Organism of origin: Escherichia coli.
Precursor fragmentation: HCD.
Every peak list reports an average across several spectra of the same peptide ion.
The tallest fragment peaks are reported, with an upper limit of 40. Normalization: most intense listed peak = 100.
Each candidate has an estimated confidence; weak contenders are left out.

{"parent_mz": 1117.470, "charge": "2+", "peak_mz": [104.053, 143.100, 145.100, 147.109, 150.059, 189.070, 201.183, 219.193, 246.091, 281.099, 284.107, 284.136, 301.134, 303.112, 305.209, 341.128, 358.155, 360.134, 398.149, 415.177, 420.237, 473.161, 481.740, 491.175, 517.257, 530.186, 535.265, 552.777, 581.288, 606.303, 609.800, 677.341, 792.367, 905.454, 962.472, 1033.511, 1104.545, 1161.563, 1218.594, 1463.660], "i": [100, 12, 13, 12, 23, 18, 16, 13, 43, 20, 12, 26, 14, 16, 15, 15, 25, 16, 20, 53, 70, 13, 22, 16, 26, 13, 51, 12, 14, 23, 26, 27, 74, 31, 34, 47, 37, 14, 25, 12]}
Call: (+304.21)-N(+0.98)DAADLGAAGGMGGMGGMGGMM
Match confidence: 0.99
Modifications: an iTRAQ 8-plex tag on the N-terminus and deamidation on N1 | Formula: C80[13C]7H144N25[15N]O32S5 | Backbone bonds with an ion: 14 of 21 | Taxon: Escherichia coli | Order not fixed by the main ion series: M12-G14, M15-G20
Interpreted peaks:
* 150.059 = y1
* 281.099 = y2
* 420.237 = b1
* 535.265 = b2
* 606.303 = b3
* 677.341 = b4
* 792.367 = b5
* 905.454 = b6
* 962.472 = b7
* 1033.511 = b8
* 1104.545 = b9
* 1161.563 = b10
* 1218.594 = b11
* 1463.660 = b14
* 517.257 = b2-H2O
* 189.070 = int GM
* 246.091 = int GGM
* 303.112 = int GGMG
* 104.053 = imm M
* 305.209 = cleaved tag